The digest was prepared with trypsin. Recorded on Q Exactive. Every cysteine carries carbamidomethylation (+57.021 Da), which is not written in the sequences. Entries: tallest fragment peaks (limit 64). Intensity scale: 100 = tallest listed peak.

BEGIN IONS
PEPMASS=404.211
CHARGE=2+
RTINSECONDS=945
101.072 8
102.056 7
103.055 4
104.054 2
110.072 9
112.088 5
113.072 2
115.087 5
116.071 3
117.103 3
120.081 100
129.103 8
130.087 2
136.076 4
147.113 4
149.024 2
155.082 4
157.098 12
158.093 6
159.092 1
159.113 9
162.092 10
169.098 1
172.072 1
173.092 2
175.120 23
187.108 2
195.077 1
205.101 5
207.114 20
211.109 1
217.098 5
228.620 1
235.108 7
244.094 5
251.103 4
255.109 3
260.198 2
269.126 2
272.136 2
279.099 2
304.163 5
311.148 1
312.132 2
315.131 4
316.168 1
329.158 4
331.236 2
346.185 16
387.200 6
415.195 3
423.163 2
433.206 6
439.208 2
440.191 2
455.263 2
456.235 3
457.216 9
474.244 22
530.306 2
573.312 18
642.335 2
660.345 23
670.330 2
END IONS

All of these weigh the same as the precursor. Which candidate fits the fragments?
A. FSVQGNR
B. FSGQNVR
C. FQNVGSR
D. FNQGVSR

A, namely FSVQGNR.

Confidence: near certain, 99%
Assigned peaks: 101.072 -> Q immonium, 112.088 -> R-NH3 immonium, 120.081 -> F immonium, 158.093 -> y1-NH3, 159.113 -> int SV-CO, 169.098 -> int SV-H2O, 172.072 -> int GN, 175.120 -> y1, 187.108 -> int SV, 207.114 -> a2, 217.098 -> b2-H2O, 235.108 -> b2, 272.136 -> y2-NH3, 316.168 -> b3-H2O, 329.158 -> y3-NH3, 346.185 -> y3, 456.235 -> y4-H2O, 457.216 -> y4-NH3, 474.244 -> y4, 573.312 -> y5, 642.335 -> y6-H2O, 660.345 -> y6